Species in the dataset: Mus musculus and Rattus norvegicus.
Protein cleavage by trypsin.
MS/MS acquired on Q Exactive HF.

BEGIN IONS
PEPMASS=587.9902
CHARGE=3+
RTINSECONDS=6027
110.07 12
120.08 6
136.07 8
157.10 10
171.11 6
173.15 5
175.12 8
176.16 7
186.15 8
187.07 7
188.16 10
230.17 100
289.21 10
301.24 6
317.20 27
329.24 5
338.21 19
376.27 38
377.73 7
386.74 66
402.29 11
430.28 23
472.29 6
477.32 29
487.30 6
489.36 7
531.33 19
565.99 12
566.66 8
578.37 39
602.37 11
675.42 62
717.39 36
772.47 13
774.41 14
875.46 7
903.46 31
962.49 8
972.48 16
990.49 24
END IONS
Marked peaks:
376.27: y1
477.32: y2
578.37: y3
675.42: y4
338.21: y4++
772.47: y5
386.74: y5++
317.20: b1
430.28: b2
531.33: b3
602.37: b4
717.39: b5
774.41: b6
903.46: b7
990.49: b8
377.73: y5-H2O++
972.48: b8-H2O
289.21: a1
402.29: a2
875.46: a7
962.49: a8
187.07: int. AD
230.17: tag ion
Likeliest peptide: [TMT6plex]-SITADGESPPTTK[TMT6plex], 99%
PTMs: a TMT 6/10/11-plex tag on the N-terminus and a TMT 6/10/11-plex tag on K13
Theoretical neutral mass: 1760.9562 Da
Precursor error: -4.2 ppm
Bond coverage: 12 of 12
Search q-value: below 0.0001
Precursor neutral mass: 1760.949 Da
Residues whose order the peaks leave open: none